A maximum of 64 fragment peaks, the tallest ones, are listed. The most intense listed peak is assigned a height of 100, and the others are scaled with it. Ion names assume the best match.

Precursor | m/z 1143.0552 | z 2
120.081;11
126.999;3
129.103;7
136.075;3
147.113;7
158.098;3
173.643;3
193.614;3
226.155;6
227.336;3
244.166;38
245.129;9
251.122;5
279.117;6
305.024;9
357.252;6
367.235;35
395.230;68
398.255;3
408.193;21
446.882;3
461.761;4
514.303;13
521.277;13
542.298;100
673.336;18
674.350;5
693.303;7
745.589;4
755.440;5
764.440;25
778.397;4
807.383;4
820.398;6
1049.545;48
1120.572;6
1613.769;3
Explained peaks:
ion	m/z
y1	147.113
y2	244.166
y3	357.252
y6	764.440
y9	1049.545
y10	1120.572
b4	395.230
b5	542.298
b6	673.336
b7	820.398
y1-H2O	129.103
y2-H2O	226.155
a4	367.235
a5	514.303
internal PF	245.129
internal FM-CO	251.122
internal FM	279.117
internal PFY	408.193
internal PFYL	521.277
internal PGMPFY	693.303
imm. F	120.081
imm. Y	136.075
Call: (-17.03)-QLGLFMFSEEAPGMPFYLPK
Certainty: 0.99
Not ruled out: -
Mods: cyclisation to pyroglutamate on the N-terminus; Monoisotopic mass: 2284.0948 Da; Error: +0.4 ppm; Explained intensity: 88%; Backbone bonds with an ion: 10 of 19; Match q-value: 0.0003

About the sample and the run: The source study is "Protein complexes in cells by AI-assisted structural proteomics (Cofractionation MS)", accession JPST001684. The sample comes from Bacillus subtilis subsp. subtilis str. 168. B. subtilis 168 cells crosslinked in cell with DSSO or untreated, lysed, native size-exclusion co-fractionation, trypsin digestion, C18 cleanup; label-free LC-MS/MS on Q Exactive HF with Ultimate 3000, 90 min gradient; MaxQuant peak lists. Sample details: strain: 168. enzyme=trypsin.